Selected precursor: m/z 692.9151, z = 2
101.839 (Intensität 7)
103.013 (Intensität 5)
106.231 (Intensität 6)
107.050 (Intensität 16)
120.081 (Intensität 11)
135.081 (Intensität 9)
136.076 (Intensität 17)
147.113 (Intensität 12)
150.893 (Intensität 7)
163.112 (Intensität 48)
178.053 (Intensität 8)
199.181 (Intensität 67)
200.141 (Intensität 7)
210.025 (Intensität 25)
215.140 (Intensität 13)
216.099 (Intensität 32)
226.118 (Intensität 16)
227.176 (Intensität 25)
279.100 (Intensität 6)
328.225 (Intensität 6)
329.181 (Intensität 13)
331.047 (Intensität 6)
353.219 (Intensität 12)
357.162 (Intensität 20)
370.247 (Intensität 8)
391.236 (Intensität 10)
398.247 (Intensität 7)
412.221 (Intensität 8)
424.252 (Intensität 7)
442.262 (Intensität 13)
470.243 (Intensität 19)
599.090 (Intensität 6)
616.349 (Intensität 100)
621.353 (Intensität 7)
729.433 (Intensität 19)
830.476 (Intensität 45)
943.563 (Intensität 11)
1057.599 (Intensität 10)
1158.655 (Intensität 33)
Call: LITNLTLPQMIK
Estimated confidence: 99%
PTMs: none
Molecular formula: C63H113N15O17S
Calculated mass: 1383.8160 Da
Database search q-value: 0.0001
Residues whose order the peaks leave open: P8-Q9, M10-I11
Matched peaks: y1 = 147.11; a2 = 199.18; int IT = 215.14; int TN = 216.10; int PQ = 226.12; b2 = 227.18; b3 = 328.23; int ITN = 329.18; y3 = 391.24; b4-H2O = 424.25; b4 = 442.26; int LPQM = 470.24; y5 = 616.35; y6 = 729.43; y7 = 830.48; y8 = 943.56; y9 = 1057.60; y10 = 1158.66

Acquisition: Proteins were proteolysed with trypsin. Which instrument and fragmentation? Q Exactive and HCD.